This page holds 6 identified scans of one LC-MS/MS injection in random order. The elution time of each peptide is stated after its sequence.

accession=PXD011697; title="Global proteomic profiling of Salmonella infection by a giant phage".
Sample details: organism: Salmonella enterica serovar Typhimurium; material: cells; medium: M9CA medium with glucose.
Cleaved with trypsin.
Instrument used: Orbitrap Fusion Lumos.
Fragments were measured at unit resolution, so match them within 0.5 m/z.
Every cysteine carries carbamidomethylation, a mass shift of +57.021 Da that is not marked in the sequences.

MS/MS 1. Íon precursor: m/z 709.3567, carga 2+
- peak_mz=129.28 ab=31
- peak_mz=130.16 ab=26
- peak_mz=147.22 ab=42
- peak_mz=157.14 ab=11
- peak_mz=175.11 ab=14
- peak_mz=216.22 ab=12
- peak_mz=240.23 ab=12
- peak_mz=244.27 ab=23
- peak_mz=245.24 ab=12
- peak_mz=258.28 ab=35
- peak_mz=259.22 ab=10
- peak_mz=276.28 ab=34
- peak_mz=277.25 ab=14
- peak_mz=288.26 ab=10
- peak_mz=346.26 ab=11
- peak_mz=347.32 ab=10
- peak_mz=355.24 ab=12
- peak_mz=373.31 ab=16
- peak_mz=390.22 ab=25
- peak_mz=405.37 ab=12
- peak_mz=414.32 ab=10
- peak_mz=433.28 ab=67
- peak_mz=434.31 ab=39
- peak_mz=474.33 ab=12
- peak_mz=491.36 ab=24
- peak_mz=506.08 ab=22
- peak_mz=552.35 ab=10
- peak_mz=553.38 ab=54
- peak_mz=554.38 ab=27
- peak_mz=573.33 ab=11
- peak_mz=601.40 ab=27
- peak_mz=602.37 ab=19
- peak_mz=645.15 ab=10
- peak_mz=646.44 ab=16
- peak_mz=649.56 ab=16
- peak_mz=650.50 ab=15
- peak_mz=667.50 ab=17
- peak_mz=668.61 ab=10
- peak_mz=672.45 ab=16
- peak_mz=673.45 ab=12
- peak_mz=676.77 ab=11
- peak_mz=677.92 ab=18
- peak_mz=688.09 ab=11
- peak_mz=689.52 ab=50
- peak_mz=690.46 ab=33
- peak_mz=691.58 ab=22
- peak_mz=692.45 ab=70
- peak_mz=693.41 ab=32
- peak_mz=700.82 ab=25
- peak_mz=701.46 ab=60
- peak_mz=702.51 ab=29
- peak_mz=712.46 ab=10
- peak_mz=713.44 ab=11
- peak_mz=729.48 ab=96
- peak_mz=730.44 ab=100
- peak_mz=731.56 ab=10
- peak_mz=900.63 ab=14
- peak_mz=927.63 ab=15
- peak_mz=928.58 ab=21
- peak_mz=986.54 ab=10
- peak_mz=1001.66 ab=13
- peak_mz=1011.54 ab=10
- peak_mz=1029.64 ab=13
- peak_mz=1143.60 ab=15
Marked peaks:
- y(1), 147.22
- y(3), 390.22
- y(4), 491.36
- y(6), 689.52
- b(3), 433.28
- b(5), 601.40
- b(6), 729.48
- b(8), 927.63
- y(2)-H2O, 258.28
- y(3)-NH3, 373.31
- y(4)-NH3, 474.33
- y(6)-NH3, 672.45
- b(6)-NH3, 712.46
- b(9)-NH3, 1011.54
- a(1), 129.28
- a(3), 405.37
- a(5), 573.33
- y(2) or a(2), 276.28
Leading candidate: RFEPAQPTTNEK 99%
Retention time: 34.4 min

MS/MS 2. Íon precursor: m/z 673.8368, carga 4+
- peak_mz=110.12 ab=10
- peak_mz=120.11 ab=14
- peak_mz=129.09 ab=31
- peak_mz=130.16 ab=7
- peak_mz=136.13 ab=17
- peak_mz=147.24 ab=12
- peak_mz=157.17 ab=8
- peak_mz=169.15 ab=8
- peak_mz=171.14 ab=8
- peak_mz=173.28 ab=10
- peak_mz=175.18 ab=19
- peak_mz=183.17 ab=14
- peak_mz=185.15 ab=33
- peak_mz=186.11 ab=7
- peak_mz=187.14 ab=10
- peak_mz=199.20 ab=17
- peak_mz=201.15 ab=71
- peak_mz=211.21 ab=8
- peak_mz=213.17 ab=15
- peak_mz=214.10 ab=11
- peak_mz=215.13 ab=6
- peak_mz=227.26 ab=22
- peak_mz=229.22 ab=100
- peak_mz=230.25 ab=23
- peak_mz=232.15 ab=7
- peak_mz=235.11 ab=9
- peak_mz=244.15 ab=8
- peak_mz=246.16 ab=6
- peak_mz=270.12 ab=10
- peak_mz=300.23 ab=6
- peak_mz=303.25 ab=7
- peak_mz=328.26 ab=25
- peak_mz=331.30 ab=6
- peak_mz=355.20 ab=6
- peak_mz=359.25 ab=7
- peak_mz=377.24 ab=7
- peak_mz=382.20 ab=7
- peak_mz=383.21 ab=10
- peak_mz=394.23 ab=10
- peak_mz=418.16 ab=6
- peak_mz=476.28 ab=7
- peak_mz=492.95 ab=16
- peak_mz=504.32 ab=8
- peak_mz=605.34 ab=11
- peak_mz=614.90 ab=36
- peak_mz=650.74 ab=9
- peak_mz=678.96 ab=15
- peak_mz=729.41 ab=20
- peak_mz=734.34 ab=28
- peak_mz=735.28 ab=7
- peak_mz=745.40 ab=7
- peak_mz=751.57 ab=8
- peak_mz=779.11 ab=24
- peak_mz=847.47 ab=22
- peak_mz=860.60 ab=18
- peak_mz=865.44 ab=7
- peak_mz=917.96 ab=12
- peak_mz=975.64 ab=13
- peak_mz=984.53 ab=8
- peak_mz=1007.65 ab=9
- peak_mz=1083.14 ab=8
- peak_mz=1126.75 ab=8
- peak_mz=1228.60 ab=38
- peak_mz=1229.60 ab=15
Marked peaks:
- y(1), 175.18
- y(2), 246.16
- y(3), 377.24
- y(4), 476.28
- y(5), 605.34
- y(5)(2+), 303.25
- y(6), 734.34
- y(7), 847.47
- y(8), 984.53
- y(8)(2+), 492.95
- y(10), 1228.60
- y(10)(2+), 614.90
- y(11)(2+), 678.96
- y(12)(2+), 729.41
- y(13)(2+), 779.11
- y(14)(2+), 860.60
- y(15)(2+), 917.96
- y(16)(2+), 975.64
- y(16)(3+), 650.74
- y(19)(2+), 1083.14
- y(20)(2+), 1126.75
- y(20)(3+), 751.57
- y(23)(3+), 865.44
- b(2), 229.22
- b(3), 328.26
- y(1)-H2O, 157.17
- y(3)-H2O, 359.25
- b(2)-H2O, 211.21
- a(2), 201.15
- a(3), 300.23
- imm(H), 110.12
- imm(F), 120.11
- imm(Y), 136.13
- y(6) isotope, 735.28
- y(10) isotope, 1229.60
Leading candidate: VEVLSSGADDYVTKPFHIEEVMAR 99%
Retention time: 78.8 min

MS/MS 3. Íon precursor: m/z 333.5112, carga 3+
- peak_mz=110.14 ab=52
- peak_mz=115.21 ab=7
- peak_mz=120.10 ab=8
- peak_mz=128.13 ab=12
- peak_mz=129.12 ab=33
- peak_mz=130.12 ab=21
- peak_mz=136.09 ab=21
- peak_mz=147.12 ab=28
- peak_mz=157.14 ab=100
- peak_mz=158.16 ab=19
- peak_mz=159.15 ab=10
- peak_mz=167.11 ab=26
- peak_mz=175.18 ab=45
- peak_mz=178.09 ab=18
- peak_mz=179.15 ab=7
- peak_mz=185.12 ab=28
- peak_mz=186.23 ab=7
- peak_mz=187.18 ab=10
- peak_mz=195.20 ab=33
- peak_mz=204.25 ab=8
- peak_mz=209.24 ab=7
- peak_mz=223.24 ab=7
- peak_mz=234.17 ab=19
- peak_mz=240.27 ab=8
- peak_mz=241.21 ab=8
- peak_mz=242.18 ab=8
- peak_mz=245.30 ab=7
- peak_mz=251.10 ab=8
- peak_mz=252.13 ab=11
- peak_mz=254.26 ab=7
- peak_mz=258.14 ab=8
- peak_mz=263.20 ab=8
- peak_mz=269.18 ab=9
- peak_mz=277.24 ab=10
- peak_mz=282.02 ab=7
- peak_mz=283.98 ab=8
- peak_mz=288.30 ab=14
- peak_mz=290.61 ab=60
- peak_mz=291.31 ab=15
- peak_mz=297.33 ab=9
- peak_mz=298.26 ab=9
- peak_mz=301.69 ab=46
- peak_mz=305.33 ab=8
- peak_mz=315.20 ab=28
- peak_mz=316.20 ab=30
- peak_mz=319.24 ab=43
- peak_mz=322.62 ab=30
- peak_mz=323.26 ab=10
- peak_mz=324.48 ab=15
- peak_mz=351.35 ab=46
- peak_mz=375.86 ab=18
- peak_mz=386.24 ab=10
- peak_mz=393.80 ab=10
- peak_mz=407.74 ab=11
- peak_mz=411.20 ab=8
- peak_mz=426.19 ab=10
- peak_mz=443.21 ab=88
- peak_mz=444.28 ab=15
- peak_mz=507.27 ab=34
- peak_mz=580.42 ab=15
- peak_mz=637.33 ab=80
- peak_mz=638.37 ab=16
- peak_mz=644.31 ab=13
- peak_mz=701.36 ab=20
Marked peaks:
- y(1), 175.18
- y(4), 507.27
- y(4)(2+), 254.26
- y(5), 644.31
- y(5)(2+), 322.62
- y(6), 701.36
- y(6)(2+), 351.35
- y(7)(2+), 407.74
- y(8)(2+), 443.21
- b(2), 185.12
- b(4)(2+), 178.09
- y(4)-H2O(2+), 245.30
- b(2)-H2O, 167.11
- a(2) or y(1)-H2O, 157.14
- imm(H), 110.14
Leading candidate: IAIGHGQM[Oxidation]R 99%
Retention time: 34.8 min

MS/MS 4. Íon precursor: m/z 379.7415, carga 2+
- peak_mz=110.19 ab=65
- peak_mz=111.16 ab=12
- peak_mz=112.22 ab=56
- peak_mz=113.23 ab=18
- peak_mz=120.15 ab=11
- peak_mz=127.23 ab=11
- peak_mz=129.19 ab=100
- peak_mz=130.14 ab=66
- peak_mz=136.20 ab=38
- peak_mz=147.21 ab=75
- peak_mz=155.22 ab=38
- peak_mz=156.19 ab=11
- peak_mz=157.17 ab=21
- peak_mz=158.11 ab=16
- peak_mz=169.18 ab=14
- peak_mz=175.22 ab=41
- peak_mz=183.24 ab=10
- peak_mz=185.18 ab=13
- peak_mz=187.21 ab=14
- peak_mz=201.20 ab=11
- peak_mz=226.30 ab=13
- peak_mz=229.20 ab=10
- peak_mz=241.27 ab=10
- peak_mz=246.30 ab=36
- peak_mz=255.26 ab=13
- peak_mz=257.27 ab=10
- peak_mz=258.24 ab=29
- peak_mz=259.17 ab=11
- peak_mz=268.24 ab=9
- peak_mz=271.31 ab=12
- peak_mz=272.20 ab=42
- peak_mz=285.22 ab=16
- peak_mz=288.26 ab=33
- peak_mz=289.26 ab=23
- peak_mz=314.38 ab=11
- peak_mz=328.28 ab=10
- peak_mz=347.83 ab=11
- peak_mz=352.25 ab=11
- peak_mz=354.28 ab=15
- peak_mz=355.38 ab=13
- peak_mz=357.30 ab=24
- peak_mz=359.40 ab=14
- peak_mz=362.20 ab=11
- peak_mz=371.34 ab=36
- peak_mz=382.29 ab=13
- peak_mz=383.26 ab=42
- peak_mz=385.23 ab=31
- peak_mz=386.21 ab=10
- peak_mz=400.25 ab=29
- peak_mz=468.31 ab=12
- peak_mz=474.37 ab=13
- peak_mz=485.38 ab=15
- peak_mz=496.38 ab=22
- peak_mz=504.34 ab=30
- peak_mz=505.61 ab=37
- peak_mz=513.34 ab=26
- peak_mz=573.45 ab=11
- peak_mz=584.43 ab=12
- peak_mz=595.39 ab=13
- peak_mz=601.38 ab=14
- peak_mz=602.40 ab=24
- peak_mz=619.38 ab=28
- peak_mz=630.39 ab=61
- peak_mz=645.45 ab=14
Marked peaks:
- y(1), 147.21
- y(2), 246.30
- y(3), 359.40
- y(4), 474.37
- y(5), 573.45
- y(6), 630.39
- b(3), 285.22
- b(4), 400.25
- b(5), 513.34
- y(1)-H2O, 129.19
- b(2)-NH3, 169.18
- b(3)-NH3, 268.24
- b(6)-NH3, 595.39
- a(3), 257.27
Leading candidate: KGVDIVK 99%
Retention time: 33.1 min

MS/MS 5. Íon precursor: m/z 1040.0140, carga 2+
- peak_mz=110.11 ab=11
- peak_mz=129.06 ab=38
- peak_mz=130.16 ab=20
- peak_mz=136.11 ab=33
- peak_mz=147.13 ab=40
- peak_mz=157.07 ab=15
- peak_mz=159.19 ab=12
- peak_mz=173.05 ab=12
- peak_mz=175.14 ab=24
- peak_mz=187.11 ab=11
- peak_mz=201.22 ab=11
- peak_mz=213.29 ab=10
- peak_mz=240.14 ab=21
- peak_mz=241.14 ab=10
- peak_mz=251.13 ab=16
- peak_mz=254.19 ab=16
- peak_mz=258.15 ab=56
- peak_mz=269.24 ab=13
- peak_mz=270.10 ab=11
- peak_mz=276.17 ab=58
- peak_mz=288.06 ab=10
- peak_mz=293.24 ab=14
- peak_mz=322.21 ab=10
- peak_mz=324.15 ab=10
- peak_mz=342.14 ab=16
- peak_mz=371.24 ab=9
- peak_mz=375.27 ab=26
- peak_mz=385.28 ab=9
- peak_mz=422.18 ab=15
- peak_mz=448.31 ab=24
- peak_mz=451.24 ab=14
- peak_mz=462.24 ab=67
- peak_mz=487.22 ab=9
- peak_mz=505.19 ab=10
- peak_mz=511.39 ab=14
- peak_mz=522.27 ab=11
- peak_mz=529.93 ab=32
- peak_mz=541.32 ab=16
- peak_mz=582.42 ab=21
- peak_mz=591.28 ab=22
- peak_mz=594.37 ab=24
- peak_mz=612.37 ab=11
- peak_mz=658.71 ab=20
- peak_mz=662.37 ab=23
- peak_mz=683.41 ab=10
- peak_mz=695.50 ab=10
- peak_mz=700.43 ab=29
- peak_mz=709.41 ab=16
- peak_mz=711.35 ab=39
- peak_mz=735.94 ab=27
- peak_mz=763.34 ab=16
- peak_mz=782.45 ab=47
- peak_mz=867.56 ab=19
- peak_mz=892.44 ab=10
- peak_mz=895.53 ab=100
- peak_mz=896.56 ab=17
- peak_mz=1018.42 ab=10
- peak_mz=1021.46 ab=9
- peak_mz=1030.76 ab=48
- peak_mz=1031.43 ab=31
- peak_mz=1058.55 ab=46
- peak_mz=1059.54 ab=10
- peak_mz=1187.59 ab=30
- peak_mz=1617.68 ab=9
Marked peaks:
- y(1), 147.13
- y(2), 276.17
- y(3), 375.27
- y(4), 462.24
- y(5), 591.28
- y(6), 662.37
- y(7), 763.34
- y(8), 892.44
- y(9), 1021.46
- y(9)(2+), 511.39
- b(2), 254.19
- b(5), 541.32
- b(6), 612.37
- b(7), 711.35
- b(8), 782.45
- b(9), 895.53
- b(9)(2+), 448.31
- b(10), 1058.55
- b(10)(2+), 529.93
- b(11), 1187.59
- b(13)(2+), 709.41
- b(15), 1617.68
- y(2)-H2O, 258.15
- a(1), 129.06
- a(7), 683.41
- a(9), 867.56
- b(6)-H2O or b(11)(2+), 594.37
- precursor-H2O(2+), 1030.76
- imm(Y), 136.11
- b(9) isotope, 896.56
- b(10) isotope, 1059.54
Leading candidate: RPASEAVALYEETAESVEK 99%
Retention time: 73.4 min

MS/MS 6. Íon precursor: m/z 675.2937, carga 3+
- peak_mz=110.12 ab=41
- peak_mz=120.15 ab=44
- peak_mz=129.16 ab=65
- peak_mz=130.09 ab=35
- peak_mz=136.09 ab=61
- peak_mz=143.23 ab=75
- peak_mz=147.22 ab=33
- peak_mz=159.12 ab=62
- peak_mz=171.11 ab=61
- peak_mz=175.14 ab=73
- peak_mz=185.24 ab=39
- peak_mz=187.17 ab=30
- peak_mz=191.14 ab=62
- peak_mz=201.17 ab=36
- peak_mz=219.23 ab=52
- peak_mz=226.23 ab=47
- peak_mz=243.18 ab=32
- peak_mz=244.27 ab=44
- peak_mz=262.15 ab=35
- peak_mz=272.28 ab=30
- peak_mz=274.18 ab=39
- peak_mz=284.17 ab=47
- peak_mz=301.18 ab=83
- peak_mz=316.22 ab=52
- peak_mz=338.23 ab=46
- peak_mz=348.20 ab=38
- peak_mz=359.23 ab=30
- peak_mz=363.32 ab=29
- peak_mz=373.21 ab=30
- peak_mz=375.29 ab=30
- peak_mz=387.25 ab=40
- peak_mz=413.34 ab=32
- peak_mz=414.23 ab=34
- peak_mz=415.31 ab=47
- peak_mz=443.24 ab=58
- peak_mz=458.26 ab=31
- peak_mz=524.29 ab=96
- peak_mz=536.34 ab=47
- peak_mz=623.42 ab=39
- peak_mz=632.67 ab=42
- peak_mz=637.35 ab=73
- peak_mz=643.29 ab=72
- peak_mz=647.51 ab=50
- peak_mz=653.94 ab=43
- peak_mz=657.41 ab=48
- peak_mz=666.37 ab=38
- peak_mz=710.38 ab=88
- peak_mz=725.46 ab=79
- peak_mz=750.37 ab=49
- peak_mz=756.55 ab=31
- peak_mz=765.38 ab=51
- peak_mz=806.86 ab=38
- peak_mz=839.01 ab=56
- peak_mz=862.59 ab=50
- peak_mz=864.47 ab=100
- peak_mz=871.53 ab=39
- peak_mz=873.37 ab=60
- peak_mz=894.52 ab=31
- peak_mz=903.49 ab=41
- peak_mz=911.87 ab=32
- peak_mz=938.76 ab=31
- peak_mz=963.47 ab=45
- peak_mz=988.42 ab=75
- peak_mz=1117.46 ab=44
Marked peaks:
- y(1), 175.14
- y(2), 338.23
- y(3), 524.29
- y(4), 710.38
- y(5), 873.37
- y(6), 988.42
- y(7), 1117.46
- y(8)(2+), 623.42
- y(11)(2+), 765.38
- y(12)(2+), 839.01
- y(13)(2+), 903.49
- b(3), 348.20
- a(1), 120.15
- a(2), 191.14
- imm(Y), 136.09
- imm(W), 159.12
Leading candidate: M[Oxidation]AEM[Oxidation]GLNKEDYWWYR 99%
Retention time: 63.3 min